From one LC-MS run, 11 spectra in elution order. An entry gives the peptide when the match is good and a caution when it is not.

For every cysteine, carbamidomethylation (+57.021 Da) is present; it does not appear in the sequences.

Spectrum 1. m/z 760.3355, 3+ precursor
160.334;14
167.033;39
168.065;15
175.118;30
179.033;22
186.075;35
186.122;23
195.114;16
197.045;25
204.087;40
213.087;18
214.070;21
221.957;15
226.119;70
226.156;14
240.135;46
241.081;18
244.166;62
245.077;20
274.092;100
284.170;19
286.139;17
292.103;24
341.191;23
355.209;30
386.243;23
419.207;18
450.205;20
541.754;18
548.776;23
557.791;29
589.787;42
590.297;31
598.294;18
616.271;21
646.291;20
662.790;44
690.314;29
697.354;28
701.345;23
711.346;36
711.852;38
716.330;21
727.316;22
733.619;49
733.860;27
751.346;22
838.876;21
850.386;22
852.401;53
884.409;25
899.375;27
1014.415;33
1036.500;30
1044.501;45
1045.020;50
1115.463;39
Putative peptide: KM[+15.9949]FDKGPDQTTDDADDAAGHK
Probability: 0.90
Runners-up: n/a
Theoretical neutral mass: 2277.9808 Da; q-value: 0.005; Protein: Regulatory-associated protein of mTOR (Rptor, Q8K4Q0); Taxon: Mus musculus; Order not shown by the fragments: K1-T10, D13-D15, D16-A18, H20-K21
Explained peaks: 284.170 y2 | 341.191 y3 | 450.205 y9++ | 598.294 y6 | 899.375 y9 | 1014.415 y10 | 1115.463 y11

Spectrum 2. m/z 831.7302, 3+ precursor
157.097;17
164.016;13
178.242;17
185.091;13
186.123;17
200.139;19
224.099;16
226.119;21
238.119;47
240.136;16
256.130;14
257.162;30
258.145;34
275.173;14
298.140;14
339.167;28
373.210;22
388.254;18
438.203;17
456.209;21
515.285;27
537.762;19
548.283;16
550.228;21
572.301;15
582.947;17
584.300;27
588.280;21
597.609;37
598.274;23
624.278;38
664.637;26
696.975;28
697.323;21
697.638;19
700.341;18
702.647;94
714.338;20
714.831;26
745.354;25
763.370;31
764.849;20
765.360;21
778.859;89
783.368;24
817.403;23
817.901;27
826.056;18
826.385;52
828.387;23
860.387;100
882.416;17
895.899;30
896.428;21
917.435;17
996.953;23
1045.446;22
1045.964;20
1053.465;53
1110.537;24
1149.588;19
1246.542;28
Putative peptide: RTQSSGQDGRPQEEPHAEDLQK
Probability: 0.90
Runners-up: n/a
Theoretical neutral mass: 2492.1640 Da; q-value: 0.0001; Protein: Phosphatidylinositol 4-phosphate 5-kinase type-1 gamma (Pip5k1c, O70161); Taxon: Mus musculus; Order not shown by the fragments: R1-Q7, G9-Q12, P15-H16, A17-D19, Q21-K22
Explained peaks: 257.162 y2-H2O | 258.145 y2-NH3 | 275.173 y2 | 388.254 y3 | 550.228 internal-PHAED | 598.274 y10++ | 714.338 b13++ | 745.354 b7 | 778.859 b14++ | 817.403 y14++ | 817.901 y14++ M+1 | 826.056 precursor-NH3+++ | 826.385 precursor-NH3+++ M+1 | 860.387 b8 | 895.899 b16++ | 1045.964 y19-NH3++ | 1053.465 b19++

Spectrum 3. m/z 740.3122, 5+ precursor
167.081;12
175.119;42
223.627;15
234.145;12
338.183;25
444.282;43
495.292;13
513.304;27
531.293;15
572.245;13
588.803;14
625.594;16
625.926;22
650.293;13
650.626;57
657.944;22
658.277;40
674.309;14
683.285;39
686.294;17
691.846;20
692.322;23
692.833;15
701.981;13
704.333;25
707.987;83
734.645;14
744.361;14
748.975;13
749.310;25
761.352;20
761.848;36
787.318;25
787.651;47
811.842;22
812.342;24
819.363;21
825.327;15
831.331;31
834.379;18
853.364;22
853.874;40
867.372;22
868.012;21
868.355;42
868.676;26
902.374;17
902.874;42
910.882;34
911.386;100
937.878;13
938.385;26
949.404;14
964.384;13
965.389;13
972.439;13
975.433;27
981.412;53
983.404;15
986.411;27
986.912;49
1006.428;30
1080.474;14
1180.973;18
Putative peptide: KNMYSGGENVQMNGDTPHDGGHGGGGHGDCEELQR
Probability: 0.90
Runners-up: n/a
Theoretical neutral mass: 3696.5125 Da; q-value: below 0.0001; Protein: Electrogenic sodium bicarbonate cotransporter 1 (Slc4a4, O88343); Taxon: Mus musculus; Order not shown by the fragments: K1-E8, Q11-N13, G14-T16, H18-D19, G20-H22, C30-Q34
Explained peaks: 175.119 y1 | 572.245 y9++ | 625.594 y18+++ | 625.926 y18+++ M+1 | 657.944 y19+++ | 658.277 y19+++ M+1 | 686.294 y13++ | 748.975 y22+++ | 749.310 y22+++ M+1 | 811.842 y16++ | 812.342 y16++ M+1 | 834.379 y6 | 867.372 b8 | 937.878 y18++ | 938.385 y18++ M+1 | 949.404 y7 | 964.384 b9-NH3 | 965.389 b9-NH3 M+1 | 981.412 b9 | 986.411 y19++ | 986.912 y19++ M+1 | 1006.428 y8 | 1080.474 b10

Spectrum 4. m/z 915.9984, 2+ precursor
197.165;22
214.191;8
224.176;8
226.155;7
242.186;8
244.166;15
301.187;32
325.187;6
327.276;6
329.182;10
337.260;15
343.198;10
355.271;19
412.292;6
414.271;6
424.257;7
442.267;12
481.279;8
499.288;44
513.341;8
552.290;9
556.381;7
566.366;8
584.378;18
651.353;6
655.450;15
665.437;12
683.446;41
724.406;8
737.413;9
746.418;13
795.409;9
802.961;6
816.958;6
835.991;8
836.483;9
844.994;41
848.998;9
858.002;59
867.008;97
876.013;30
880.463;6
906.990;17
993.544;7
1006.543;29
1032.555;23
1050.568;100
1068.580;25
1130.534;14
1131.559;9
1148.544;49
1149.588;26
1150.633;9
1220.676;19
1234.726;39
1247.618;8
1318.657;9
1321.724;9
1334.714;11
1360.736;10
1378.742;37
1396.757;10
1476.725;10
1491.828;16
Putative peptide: KLIGTAVPQRTS[+79.9663]PTGPK
Probability: 0.95
Runners-up: n/a
Theoretical neutral mass: 1829.9764 Da; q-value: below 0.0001; Protein: Microtubule-associated protein RP/EB family member 3 (Mapre3, Q6PER3); Taxon: Mus musculus; Order not shown by the fragments: K1-L2, P8-S12, P13-T14, P16-K17
Explained peaks: 214.191 a2 | 224.176 b2-H2O | 226.155 y2-H2O | 242.186 b2 | 244.166 y2 | 301.187 y3 | 325.187 internal-VPQ | 327.276 a3 | 329.182 internal-GTAV | 337.260 b3-H2O | 343.198 internal-IGTA | 355.271 b3 | 412.292 b4 | 481.279 y5-H2O | 499.288 y5 | 513.341 b5 | 556.381 a6 | 566.366 b6-H2O | 584.378 b6 | 655.450 a7 | 665.437 b7-H2O | 683.446 b7 | 746.418 y15-H3PO4++ | 795.409 y15++ | 802.961 y16-H3PO4++ | 867.008 precursor-H3PO4++ | 906.990 precursor-H2O++ | 1050.568 y10-H3PO4 | 1130.534 y10-H2O | 1148.544 y10 | 1220.676 y12-H3PO4 | 1234.726 b12-H3PO4 | 1247.618 y11 | 1318.657 y12 | 1321.724 y13-H3PO4 | 1378.742 y14-H3PO4 | 1476.725 y14 | 1491.828 y15-H3PO4

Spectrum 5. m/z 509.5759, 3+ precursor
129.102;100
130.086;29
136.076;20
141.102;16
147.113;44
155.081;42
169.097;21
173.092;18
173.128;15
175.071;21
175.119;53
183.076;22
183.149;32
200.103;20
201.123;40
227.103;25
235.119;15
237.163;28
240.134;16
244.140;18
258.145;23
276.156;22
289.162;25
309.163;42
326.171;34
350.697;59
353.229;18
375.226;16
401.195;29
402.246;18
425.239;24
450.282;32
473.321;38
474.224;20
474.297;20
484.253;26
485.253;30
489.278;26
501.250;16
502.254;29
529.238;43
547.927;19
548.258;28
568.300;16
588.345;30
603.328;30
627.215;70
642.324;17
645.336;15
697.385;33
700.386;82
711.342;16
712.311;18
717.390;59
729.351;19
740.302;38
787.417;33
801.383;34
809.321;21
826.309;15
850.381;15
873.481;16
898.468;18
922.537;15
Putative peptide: RSS[+79.9663]SELSPEVVEK
Probability: 0.55
Runners-up: RSSS[+79.9663]ELSPEVVEK 0.35; RS[+79.9663]SSELSPEVVEK 0.05
The doubt is over which residue is modified.
Protein: Serine/arginine repetitive matrix protein 2 (Srrm2, Q8BTI8); Taxon: Mus musculus
Explained peaks, taking the likeliest candidate: 129.102 y1-H2O | 130.086 y1-NH3 | 147.113 y1 | 244.140 b2 | 258.145 y2-H2O | 276.156 y2 | 326.171 internal-PEV | 350.697 y6++ | 375.226 y3 | 425.239 internal-PEVV | 474.297 y4 | 529.238 b5-H3PO4 | 603.328 y5 | 627.215 b5 | 642.324 b6-H3PO4 | 700.386 y6 | 729.351 b7-H3PO4 | 740.302 b6 | 787.417 y7 | 809.321 b7-H2O

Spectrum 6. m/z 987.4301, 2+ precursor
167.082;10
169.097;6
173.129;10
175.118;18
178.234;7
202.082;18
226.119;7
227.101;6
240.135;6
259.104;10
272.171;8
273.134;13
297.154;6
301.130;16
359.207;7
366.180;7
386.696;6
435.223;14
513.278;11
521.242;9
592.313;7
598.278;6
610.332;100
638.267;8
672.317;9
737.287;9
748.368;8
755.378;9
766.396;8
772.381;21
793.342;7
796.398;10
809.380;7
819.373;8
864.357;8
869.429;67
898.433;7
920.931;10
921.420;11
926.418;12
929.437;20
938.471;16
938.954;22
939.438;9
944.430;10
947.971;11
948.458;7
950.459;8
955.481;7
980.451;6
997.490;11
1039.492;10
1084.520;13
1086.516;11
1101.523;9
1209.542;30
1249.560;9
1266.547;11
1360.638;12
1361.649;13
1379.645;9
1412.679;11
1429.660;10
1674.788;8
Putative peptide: NSGLGSPSHLCSS[+79.9663]PPGPSR
Probability: 0.95
Runners-up: NSGLGSPSHLCS[+79.9663]SPPGPSR 0.05
The doubt is over which residue is modified.
Theoretical neutral mass: 1972.8462 Da; Protein: RING finger protein unkempt homolog (Unk, Q8BL48); Taxon: Mus musculus; Order not shown by the fragments: N1-S2, L4-L10, S12-S13, P15-G16, P17-S18
Explained peaks, taking the likeliest candidate: 175.118 y1 | 202.082 b2 | 259.104 b3 | 359.207 y3 | 513.278 y5 | 592.313 y6-H2O | 610.332 y6 | 766.396 y8-H3PO4 | 793.342 y15-NH3++ | 809.380 y16-H3PO4++ | 819.373 b9-H2O | 864.357 y8 | 921.420 y18-H2O++ | 926.418 y9-H3PO4 | 950.459 b10 | 1039.492 y10-H3PO4 | 1266.547 b13-H3PO4 | 1360.638 y13-H3PO4 | 1361.649 y13-H3PO4 M+1 | 1674.788 y17-H3PO4

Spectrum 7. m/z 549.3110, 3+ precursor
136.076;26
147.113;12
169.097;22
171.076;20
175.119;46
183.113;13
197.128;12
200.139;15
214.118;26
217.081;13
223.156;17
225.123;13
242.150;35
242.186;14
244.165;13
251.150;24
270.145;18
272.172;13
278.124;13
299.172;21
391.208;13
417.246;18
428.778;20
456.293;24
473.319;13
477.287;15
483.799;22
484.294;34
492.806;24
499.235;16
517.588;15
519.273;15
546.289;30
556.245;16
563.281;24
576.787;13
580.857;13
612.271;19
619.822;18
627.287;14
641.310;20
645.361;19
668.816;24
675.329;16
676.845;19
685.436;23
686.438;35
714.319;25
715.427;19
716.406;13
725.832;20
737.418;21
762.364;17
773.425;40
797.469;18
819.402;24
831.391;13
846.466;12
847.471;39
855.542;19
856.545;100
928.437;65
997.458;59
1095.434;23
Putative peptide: TDPATPVVKPVPEAPK
Probability: 0.90
Runners-up: n/a
Theoretical neutral mass: 1644.9087 Da; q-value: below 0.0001; Protein: Protein bassoon (Bsn, O88737); Taxon: Mus musculus; Order not shown by the fragments: T1-D2, P3-T5, P6-K9, P10-A14
Explained peaks: 147.113 y1 | 217.081 b2 | 244.165 y2 | 477.287 y14+++ | 580.857 y11++ | 715.427 y14++ | 737.418 y7

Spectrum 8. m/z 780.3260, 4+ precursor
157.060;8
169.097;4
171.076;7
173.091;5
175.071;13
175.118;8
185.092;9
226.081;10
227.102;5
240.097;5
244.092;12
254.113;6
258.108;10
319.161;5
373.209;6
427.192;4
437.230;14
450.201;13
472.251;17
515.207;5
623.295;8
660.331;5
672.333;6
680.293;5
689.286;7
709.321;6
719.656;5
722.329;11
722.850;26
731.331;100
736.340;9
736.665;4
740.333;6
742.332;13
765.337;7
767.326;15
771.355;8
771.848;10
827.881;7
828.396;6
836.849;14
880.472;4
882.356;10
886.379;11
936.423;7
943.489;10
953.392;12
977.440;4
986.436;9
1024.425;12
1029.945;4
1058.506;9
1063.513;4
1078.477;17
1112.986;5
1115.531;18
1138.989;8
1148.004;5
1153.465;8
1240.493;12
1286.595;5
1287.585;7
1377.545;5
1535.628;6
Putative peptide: SSSSTTASSS[+79.9663]PSTVVHSAHSEAADSTEMGDK
Probability: 0.60
Runners-up: SSSSTTAS[+79.9663]SSPSTVVHSAHSEAADSTEMGDK 0.10; SSSSTT[+79.9663]ASSSPSTVVHSAHSEAADSTEMGDK 0.05; SSS[+79.9663]STTASSSPSTVVHSAHSEAADSTEMGDK 0.05
The doubt is over which residue is modified.
Explained peaks, taking the likeliest candidate: 157.060 b2-H2O | 175.071 b2 | 244.092 b3-H2O | 258.108 internal-AAD | 319.161 y3 | 450.201 y4 | 680.293 y6 | 689.286 y13++ | 767.326 y7 | 836.849 y16++ | 882.356 y8 | 886.379 y17++ | 953.392 y9 | 977.440 y19-H2O++ | 986.436 y19++ | 1024.425 y10 | 1029.945 y20++ | 1078.477 y21++ | 1112.986 y22-H3PO4++ | 1153.465 y11 | 1240.493 y12 | 1377.545 y13 | 1535.628 y15

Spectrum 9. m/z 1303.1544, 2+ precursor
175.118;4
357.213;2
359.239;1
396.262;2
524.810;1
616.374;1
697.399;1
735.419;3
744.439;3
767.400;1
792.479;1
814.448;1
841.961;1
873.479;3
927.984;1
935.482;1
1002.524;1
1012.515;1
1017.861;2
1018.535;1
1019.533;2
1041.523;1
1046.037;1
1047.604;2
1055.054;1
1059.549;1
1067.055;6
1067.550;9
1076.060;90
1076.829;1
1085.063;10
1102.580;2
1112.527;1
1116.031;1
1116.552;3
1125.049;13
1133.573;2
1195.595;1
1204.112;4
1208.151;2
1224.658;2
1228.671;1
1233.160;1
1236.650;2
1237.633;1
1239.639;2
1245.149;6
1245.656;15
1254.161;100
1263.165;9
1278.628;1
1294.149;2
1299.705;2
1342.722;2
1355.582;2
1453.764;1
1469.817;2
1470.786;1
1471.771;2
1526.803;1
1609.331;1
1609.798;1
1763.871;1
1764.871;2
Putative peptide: KLDPAQS[+79.9663]ASRENLLEEQGSIALR
Probability: 0.50
Runners-up: KLDPAQSAS[+79.9663]RENLLEEQGSIALR 0.45
The doubt is over which residue is modified.
Protein: Spectrin alpha chain, non-erythrocytic 1 (Sptan1, P16546); Taxon: Mus musculus
Explained peaks, taking the likeliest candidate: 175.118 y1 | 357.213 b3 | 359.239 y3 | 616.374 y6 | 744.439 y7 | 814.448 y14++ | 873.479 y8 | 927.984 y17-H3PO4++ | 1002.524 y9 | 1076.060 y20-H3PO4++ | 1116.031 y20-H2O++ | 1116.552 y20-NH3++ | 1125.049 y20++ | 1133.573 y21-H3PO4++ | 1228.671 y11 | 1254.161 precursor-H3PO4++ | 1294.149 precursor-H2O++ | 1342.722 y12 | 1453.764 y13-H2O | 1471.771 y13 | 1763.871 b16-H3PO4 | 1764.871 b16-H3PO4 M+1

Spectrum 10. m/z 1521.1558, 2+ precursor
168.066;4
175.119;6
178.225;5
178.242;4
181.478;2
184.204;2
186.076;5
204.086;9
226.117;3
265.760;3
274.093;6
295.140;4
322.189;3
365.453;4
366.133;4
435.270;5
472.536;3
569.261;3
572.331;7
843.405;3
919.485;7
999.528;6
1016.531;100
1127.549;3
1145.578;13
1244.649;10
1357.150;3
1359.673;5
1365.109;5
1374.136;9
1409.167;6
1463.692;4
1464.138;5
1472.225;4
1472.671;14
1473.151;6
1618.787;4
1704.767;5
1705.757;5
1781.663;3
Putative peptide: AGS[+79.9663]PLCNSNLQDSEEDVEPPSYHLFR
Probability: 0.65
Runners-up: AGSPLCNS[+79.9663]NLQDSEEDVEPPSYHLFR 0.20; AGSPLCNSNLQDS[+79.9663]EEDVEPPSYHLFR 0.05
The doubt is over which residue is modified.
Protein: Rho GTPase-activating protein 35 (Arhgap35, Q91YM2); Taxon: Mus musculus
Explained peaks, taking the likeliest candidate: 175.119 y1 | 295.140 b4-H3PO4 | 322.189 y2 | 435.270 y3 | 572.331 y4 | 919.485 y7 | 1016.531 y8 | 1127.549 y9-H2O | 1145.578 y9 | 1244.649 y10 | 1359.673 y11 | 1365.109 y23-NH3++ | 1704.767 y14 | 1705.757 y14 M+1

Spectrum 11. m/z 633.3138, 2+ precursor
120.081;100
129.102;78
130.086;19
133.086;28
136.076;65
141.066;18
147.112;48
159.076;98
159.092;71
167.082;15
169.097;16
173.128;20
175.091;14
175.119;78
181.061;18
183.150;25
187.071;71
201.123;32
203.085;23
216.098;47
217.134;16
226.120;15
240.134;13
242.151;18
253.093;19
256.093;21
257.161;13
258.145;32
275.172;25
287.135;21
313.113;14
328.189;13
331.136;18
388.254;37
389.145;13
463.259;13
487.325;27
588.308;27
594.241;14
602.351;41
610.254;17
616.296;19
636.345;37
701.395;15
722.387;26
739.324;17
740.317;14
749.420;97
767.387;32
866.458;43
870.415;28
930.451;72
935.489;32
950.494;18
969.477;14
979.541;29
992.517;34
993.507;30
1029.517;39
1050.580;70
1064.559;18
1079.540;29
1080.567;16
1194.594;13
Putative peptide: DASGWFDVLQK
Probability: 0.99
Runners-up: n/a
Theoretical neutral mass: 1264.6088 Da; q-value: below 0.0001; Protein: Huntingtin (Htt, P42859); Taxon: Mus musculus; Order not shown by the fragments: D1-A2
Explained peaks: 120.081 F immonium | 129.102 y1-H2O | 130.086 y1-NH3 | 147.112 y1 | 159.076 a2 | 159.092 W immonium | 187.071 b2 | 216.098 internal-ASG | 256.093 b3-H2O | 257.161 y2-H2O | 258.145 y2-NH3 | 275.172 y2 | 313.113 b4-H2O | 328.189 internal-DVL | 388.254 y3 | 487.325 y4 | 602.351 y5 | 749.420 y6 | 935.489 y7 | 992.517 y8 | 1079.540 y9

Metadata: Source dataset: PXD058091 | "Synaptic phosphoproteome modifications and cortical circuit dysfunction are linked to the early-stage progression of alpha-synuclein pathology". The specimen is from Mus musculus. Protein digestion was performed with trypsin. Peptides were fragmented with HCD and the spectra were recorded on Orbitrap Fusion Lumos.